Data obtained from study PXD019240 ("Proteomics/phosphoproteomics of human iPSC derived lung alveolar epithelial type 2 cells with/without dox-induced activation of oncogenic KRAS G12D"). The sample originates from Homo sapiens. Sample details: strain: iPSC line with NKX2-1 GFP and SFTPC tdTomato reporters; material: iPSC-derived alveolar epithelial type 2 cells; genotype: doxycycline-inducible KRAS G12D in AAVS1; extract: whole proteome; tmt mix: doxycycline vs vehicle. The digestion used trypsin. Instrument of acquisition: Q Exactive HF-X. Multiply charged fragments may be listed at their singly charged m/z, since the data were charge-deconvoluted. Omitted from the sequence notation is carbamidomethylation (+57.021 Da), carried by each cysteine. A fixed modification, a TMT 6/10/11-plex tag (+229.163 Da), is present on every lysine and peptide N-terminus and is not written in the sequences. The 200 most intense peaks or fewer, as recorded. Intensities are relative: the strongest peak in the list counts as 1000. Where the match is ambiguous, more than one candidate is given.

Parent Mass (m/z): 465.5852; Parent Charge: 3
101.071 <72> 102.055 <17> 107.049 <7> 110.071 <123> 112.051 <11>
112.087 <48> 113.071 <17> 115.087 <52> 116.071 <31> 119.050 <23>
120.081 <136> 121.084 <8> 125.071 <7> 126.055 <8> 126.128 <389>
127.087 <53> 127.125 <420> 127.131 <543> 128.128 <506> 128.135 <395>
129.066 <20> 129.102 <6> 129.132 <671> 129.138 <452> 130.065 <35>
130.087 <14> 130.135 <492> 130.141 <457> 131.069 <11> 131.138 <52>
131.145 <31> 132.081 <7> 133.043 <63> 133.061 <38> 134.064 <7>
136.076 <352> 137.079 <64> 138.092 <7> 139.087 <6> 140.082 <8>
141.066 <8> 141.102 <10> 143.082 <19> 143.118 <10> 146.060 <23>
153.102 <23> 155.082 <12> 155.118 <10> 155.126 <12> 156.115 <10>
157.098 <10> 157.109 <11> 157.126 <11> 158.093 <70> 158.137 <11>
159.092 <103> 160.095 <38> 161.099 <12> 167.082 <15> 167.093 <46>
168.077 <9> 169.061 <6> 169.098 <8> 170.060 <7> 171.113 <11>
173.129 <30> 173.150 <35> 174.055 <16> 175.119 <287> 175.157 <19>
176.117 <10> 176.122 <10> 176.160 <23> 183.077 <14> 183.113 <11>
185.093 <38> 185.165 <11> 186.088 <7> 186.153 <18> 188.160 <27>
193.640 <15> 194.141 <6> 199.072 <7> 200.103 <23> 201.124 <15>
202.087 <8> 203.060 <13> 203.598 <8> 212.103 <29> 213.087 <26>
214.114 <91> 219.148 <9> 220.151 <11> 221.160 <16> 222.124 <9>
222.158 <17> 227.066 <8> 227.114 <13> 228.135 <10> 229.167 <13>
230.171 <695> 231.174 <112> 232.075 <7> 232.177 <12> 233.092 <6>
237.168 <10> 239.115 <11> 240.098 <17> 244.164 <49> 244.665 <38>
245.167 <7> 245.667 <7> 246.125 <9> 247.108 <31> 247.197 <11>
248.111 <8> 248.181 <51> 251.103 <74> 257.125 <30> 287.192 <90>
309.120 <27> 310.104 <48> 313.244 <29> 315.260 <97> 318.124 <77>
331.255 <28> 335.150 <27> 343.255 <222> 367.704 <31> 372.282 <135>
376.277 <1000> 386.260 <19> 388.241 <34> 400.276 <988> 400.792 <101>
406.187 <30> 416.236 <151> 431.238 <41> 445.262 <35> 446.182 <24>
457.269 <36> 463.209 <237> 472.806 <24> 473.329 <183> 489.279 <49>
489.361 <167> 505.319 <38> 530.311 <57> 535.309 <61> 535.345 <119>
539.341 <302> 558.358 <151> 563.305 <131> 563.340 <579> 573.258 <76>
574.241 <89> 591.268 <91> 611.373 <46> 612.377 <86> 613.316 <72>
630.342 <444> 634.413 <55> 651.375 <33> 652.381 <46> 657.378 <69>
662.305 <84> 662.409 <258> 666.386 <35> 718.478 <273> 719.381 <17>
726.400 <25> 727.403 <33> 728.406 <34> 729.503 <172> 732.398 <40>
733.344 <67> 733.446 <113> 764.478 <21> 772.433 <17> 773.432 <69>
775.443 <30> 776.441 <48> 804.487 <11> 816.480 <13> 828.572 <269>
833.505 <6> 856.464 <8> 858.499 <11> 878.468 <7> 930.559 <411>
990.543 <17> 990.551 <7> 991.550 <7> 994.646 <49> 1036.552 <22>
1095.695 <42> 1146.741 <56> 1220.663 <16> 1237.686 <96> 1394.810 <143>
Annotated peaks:
101.071,imm Q
112.087,imm R-NH3
126.128,tag reporter
127.125,tag reporter
127.131,tag reporter
128.128,tag reporter
128.135,tag reporter
129.132,tag reporter
129.138,tag reporter
130.135,tag reporter
130.141,tag reporter
131.138,tag reporter
131.145,tag reporter
133.043,imm C(cam)
136.076,imm Y
137.079,imm Y iso1
157.109,y1-H2O
158.093,y1-NH3
168.077,y2 2+
175.119,y1
176.122,y1 iso1
203.598,y3 2+
230.171,cleaved tag
231.174,cleaved tag iso1
232.177,cleaved tag iso2
257.125,internal AQG
287.192,b1
318.124,y2-NH3
335.150,y2
372.282,a2
400.276,b2
406.187,y3
446.182,y4-NH3
463.209,y4
535.345,a3
563.340,b3
574.241,y5-NH3
591.268,y5
634.413,a4
662.305,y6
662.409,b4
733.344,y7
733.446,b5
804.487,b6
Shortlist:
#1 GLYVAAQGACR (confidence 99%)
Modified residues: only the fixed ones | Theoretical neutral mass: 1393.7339 Da | Precursor error: -0.1 ppm | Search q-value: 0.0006 | Taxon: Homo sapiens | Observed mass: 1393.734 Da | Order not fixed by the main ion series: none